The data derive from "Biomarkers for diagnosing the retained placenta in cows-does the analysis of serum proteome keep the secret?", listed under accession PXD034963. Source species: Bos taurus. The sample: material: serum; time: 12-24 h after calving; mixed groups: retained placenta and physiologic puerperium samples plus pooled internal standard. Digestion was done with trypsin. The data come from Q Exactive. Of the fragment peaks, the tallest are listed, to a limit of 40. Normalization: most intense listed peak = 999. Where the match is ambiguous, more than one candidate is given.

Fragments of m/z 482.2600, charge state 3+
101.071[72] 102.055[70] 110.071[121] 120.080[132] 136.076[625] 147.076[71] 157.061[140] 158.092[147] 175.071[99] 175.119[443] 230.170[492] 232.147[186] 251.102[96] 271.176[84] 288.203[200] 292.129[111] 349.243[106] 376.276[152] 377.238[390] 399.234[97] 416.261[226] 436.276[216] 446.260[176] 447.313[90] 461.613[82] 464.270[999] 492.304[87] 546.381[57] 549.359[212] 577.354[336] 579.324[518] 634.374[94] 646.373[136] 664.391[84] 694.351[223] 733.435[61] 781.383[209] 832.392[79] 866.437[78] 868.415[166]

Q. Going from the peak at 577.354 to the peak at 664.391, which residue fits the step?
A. Gap of 87.037 observed, consistent with residue mass 87.032 for serine (S).

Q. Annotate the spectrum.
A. {"y1 +R": 175.12, "y2 +L": 288.20, "y3 +Q": 416.26, "y4 +Y": 579.32, "y5 +D": 694.35, "y6 +S": 781.38, "y7 +S": 868.42, "b1 +[TMT6plex]-F": 377.24, "b2 +S": 464.27, "b3 +I": 577.35, "b4 +S": 664.39, "b6 +SD": 866.44, "y1-NH3": 158.09, "y2-NH3": 271.18, "y3-NH3": 399.23, "b2-H2O": 446.26, "b4-H2O": 646.37, "a1": 349.24, "a2": 436.28, "a3": 549.36, "internal-SS-CO": 147.08, "internal-SS-H2O": 157.06, "internal-SS": 175.07, "internal-YQ": 292.13, "Imm-Q": 101.07, "Imm-F": 120.08, "Imm-Y": 136.08, "tag ion": 230.17}

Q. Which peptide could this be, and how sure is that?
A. [TMT6plex]-FSISSDYQLR
Chance of being right: 99%
Lower-ranked matches: none found

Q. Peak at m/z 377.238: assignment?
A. Ion b1 is the peak at m/z 377.238: the first residue (F), charge 1+.

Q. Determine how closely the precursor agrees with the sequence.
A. The error is +1.4 ppm relative to the theoretical m/z of 482.2593.

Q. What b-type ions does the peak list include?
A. b1, b2, b3, b4 and b6.